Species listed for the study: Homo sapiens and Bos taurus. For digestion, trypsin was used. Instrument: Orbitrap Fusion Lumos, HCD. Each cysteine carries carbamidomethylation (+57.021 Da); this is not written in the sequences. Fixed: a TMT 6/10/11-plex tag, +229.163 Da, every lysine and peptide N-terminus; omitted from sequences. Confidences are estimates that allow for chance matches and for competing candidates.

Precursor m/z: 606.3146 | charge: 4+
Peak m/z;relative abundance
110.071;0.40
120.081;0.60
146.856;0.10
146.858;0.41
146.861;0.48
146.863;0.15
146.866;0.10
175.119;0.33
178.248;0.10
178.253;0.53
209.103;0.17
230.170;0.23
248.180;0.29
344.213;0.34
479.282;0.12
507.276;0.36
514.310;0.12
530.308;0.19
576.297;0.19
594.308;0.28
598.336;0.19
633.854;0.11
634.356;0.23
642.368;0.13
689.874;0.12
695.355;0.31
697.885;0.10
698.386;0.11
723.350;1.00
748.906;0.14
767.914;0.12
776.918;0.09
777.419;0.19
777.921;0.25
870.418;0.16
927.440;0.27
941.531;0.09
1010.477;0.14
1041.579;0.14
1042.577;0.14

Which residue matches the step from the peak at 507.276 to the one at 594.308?
The interval measures 87.032 and matches serine (S), residue mass 87.032.

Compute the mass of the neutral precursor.
M = (m/z − 1.00728) × 4 = 2421.229 Da.

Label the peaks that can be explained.
175.119,y1
479.282,y8²⁺
598.336,y10²⁺
633.854,y11²⁺
697.885,y12²⁺
776.918,y14²⁺
344.213,b1
507.276,b2
594.308,b3
723.350,b4
870.418,b5
927.440,b6
514.310,y4-NH3
642.368,y5-NH3
1041.579,y9-NH3
767.914,y14-H2O²⁺
576.297,b3-H2O
1010.477,b7-H2O
695.355,a4
209.103,int AH
110.071,imm H
120.081,imm F
230.170,intact tag
698.386,y12²⁺ isotope
1042.577,y9-NH3 isotope

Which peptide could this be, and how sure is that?
NYSEFGTQAHTGQLQSIRR - 99%